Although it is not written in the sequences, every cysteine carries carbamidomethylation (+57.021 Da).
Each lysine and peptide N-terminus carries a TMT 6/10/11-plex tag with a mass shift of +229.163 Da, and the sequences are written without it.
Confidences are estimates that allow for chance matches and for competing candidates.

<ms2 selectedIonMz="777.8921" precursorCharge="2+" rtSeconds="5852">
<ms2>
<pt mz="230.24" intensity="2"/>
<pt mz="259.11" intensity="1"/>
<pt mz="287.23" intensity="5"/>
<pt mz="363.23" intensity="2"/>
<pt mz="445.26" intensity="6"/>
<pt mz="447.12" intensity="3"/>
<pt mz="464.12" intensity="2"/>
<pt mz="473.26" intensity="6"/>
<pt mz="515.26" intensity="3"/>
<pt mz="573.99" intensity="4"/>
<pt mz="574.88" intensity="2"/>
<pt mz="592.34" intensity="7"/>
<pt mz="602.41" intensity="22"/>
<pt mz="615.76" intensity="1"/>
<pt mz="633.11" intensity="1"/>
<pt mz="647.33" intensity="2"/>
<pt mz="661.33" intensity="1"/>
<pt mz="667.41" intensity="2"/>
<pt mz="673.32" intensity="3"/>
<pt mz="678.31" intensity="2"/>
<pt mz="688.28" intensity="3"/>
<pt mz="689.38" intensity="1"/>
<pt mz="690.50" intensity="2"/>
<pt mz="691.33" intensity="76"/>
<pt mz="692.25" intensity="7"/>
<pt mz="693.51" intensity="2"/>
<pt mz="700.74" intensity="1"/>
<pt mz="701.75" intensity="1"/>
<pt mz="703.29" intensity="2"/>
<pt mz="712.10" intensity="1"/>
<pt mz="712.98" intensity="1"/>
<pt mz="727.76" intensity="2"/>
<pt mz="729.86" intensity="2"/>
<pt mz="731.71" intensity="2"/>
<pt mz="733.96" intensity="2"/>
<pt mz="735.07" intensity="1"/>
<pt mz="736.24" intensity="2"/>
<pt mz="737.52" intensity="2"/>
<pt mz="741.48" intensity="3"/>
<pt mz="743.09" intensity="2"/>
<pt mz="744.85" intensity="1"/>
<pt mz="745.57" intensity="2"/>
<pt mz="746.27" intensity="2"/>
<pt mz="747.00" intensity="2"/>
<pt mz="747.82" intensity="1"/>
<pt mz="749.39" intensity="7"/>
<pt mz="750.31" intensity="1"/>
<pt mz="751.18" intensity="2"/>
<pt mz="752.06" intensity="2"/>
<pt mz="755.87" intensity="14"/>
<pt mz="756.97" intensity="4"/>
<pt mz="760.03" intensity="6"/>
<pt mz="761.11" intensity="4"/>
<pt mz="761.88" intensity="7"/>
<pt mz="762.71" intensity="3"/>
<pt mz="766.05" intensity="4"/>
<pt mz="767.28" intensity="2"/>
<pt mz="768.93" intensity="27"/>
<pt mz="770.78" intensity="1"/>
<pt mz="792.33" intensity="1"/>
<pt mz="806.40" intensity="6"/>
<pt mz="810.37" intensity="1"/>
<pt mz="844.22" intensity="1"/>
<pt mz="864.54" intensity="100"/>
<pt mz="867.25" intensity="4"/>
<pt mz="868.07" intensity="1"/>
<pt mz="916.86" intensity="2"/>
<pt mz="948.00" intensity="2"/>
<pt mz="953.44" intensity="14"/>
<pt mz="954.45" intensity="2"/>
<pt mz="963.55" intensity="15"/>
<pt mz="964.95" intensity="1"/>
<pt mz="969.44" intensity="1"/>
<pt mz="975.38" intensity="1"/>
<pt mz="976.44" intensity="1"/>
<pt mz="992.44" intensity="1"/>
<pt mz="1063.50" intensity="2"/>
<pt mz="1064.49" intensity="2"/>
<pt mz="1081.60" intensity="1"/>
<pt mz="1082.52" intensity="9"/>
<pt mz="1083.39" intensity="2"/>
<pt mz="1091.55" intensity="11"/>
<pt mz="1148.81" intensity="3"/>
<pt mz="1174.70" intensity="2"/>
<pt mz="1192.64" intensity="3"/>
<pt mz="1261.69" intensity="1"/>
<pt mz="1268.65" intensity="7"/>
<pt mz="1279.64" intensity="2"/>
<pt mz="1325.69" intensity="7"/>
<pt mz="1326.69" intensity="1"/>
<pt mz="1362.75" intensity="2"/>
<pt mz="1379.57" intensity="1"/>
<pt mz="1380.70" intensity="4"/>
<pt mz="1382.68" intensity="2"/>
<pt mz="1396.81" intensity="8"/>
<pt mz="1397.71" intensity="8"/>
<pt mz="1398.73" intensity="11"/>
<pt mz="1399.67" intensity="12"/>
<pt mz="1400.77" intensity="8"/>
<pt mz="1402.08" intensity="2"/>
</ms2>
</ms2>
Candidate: GWEFDVQTSTR
Posterior probability: 0.99
Modified residues: only the fixed ones | Formula: C66[13C]4H104N17[15N]O22 | Mass error: +1.2 ppm | Protein: PH domain-containing protein (PAPYR_1382, A0ABQ8UVQ2) | Protein positions: 75-85 | Observed mass: 1553.770 Da | Stretches of unproven order: none
Ion assignments: 592.34 is y5, 691.33 is y6, 806.40 is y7, 953.44 is y8, 1082.52 is y9, 1268.65 is y10, 287.23 is b1, 473.26 is b2, 602.41 is b3, 749.39 is b4, 864.54 is b5, 963.55 is b6, 1091.55 is b7, 1192.64 is b8, 1279.64 is b9, 1380.70 is b10, 673.32 is y6-H2O, 1362.75 is b10-H2O, 445.26 is a2, 768.93 is parent-H2O^2+, 692.25 is y6 isotope, 750.31 is b4 isotope, 954.45 is y8 isotope, 1083.39 is y9 isotope

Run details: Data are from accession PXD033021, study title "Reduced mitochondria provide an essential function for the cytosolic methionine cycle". The sample was obtained from Paratrimastix pyriformis. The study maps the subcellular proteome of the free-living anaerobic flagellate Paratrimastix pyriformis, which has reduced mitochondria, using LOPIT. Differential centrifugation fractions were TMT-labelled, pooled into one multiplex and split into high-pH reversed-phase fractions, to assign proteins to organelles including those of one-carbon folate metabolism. Conditions of this sample: material: cells; tmt channels: differential centrifugation subcellular fractions (LOPIT). The sample was digested using trypsin. Instrument = Orbitrap Fusion; fragmentation = CID. Expect fragment mass errors of up to 0.5 m/z.